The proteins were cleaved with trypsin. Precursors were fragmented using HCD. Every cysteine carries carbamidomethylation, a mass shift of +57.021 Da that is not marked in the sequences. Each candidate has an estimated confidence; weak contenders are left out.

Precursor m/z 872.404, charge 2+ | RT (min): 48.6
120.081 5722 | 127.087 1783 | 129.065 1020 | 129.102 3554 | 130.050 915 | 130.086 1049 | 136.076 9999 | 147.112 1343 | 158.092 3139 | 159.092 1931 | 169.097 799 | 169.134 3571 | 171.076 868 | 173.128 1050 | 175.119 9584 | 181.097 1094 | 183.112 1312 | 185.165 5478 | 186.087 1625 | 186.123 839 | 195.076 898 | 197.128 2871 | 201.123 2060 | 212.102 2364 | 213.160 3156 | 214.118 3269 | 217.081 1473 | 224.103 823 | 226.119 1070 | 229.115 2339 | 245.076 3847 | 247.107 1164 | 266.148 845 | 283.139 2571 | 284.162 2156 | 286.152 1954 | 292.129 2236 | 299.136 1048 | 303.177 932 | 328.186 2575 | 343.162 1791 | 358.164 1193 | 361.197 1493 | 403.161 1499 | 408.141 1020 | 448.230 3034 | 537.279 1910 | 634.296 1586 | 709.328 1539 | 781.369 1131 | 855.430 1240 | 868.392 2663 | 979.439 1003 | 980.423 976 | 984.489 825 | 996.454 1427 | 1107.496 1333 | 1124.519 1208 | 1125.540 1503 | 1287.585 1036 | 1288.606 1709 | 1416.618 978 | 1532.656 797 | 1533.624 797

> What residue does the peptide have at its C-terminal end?
It is arginine (R).

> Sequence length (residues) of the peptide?
Residues: 14.

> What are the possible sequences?
VLDEYQQSFGESWR
Match confidence: 99%

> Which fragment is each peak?
120.081 immonium F, 136.076 immonium Y, 158.092 y1-NH3, 159.092 immonium W, 175.119 y1, 185.165 a2, 213.160 b2, 217.081 int. ES, 245.076 int. DE, 292.129 int. YQ, 328.186 b3, 358.164 int. LDE, 361.197 y2, 403.161 int. ESW, 408.141 int. DEY, 448.230 y3, 634.296 y5, 781.369 y6, 868.392 y7, 979.439 y8-NH3, 996.454 y8, 1107.496 y9-NH3, 1124.519 y9, 1287.585 y10, 1416.618 y11